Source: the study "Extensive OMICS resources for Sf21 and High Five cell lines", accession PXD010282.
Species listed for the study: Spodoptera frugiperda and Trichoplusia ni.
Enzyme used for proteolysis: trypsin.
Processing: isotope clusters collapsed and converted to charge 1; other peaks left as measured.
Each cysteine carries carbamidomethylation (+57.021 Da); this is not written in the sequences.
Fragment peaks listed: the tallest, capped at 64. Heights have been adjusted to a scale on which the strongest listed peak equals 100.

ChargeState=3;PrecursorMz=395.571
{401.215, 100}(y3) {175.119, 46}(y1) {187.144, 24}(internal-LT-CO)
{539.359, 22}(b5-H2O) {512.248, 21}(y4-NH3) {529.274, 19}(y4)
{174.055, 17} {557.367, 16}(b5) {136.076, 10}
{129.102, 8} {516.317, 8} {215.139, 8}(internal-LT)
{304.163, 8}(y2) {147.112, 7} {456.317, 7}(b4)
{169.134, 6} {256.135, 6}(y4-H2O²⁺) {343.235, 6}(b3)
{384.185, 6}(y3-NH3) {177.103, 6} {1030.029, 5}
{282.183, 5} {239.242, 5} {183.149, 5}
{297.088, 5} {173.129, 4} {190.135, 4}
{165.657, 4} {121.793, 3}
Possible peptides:
1) KLTLTVQPER, confident
Mods: none; Chemical formula: C52H93N15O16; Calculated mass: 1183.6925 Da; Matched intensity: 74%; Bond coverage: 7 of 9; From protein: Phosducin-like protein (LOC113507826, A0A7E5X070); Residues: 95-104; Species: Trichoplusia ni; Precursor neutral mass: 1183.691 Da; Residues the ladder does not order: K1-T3